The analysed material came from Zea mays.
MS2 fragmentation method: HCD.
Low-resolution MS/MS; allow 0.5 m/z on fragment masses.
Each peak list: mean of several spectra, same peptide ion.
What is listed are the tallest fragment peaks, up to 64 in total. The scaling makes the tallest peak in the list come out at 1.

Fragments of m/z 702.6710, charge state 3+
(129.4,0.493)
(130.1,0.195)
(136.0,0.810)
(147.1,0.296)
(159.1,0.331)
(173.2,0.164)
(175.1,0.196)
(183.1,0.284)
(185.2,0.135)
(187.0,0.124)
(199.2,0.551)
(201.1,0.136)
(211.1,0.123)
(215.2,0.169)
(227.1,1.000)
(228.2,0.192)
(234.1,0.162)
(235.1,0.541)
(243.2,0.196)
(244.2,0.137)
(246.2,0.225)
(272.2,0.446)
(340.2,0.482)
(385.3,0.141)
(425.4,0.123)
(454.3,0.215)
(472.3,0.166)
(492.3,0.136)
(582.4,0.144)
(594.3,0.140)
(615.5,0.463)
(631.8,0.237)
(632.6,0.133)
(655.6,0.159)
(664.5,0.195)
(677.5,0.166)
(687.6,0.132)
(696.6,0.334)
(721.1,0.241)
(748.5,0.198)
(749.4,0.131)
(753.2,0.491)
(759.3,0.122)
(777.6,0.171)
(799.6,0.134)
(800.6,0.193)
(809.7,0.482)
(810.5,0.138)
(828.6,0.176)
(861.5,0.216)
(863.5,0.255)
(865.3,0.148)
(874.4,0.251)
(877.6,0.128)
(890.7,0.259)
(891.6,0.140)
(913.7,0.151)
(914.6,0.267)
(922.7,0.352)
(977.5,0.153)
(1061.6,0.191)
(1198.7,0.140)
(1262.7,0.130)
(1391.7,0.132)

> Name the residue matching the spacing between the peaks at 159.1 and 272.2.
Observed 113.1, residue mass 113.1, matched to leucine or isoleucine (L/I).

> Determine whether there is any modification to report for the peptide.
No reportable modification.

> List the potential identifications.
#1 SALLPLGADQYNDANAEESK	secure

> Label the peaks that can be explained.
immonium Y: 136.0
b3: 272.2
precursor-H2O+++: 696.6
b2: 159.1
y1: 147.1
y8: 863.5
y16++: 861.5
y7: 748.5
y2: 234.1
y9: 977.5
b4: 385.3
y4: 492.3

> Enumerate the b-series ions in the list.
b2, b3 and b4.

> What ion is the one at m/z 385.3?
The ion b4 accounts for m/z 385.3: the first 4 residues (SALL), charge 1+.

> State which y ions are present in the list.
y1, y2, y4, y7, y8, y9 and y16.